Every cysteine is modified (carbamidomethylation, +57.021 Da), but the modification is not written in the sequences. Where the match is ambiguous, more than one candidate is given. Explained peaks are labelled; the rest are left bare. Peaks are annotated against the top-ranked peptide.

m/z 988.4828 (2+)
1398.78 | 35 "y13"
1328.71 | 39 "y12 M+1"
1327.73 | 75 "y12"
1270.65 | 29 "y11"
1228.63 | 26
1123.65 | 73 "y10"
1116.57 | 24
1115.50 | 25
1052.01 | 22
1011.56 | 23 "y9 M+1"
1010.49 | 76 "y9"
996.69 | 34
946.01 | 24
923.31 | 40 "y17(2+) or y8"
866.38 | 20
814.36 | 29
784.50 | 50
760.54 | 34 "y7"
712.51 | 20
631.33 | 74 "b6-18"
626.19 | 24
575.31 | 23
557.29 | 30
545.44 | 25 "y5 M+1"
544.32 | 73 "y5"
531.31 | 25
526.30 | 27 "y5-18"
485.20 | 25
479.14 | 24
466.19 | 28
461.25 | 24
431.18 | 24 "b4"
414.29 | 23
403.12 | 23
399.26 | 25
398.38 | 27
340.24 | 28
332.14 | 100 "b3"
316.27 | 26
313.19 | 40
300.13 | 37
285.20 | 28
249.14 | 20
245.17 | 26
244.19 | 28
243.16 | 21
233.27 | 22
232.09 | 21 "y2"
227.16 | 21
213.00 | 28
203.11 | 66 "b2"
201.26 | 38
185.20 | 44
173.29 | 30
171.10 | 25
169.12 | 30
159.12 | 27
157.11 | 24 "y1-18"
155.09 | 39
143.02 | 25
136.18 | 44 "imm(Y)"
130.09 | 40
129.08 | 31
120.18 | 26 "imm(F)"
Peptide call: MAEVFAGFLSYTDAQIGR
ID confidence: confident
Next best: -
Modified residues: none | Backbone bonds with an ion: 11 of 17 | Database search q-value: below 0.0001 | Observed mass: 1974.951 Da

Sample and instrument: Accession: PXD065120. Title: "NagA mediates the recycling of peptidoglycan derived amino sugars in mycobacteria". The analysed material came from Mycolicibacterium smegmatis. Recorded for this sample: material: whole cells; medium: Middlebrook 7H9; time: mid-exponential phase (OD600 0.8); genotype: wild type. The protease used was trypsin. Which instrument? Orbitrap Fusion. Fragment masses are of low resolution, good to about 0.5 m/z.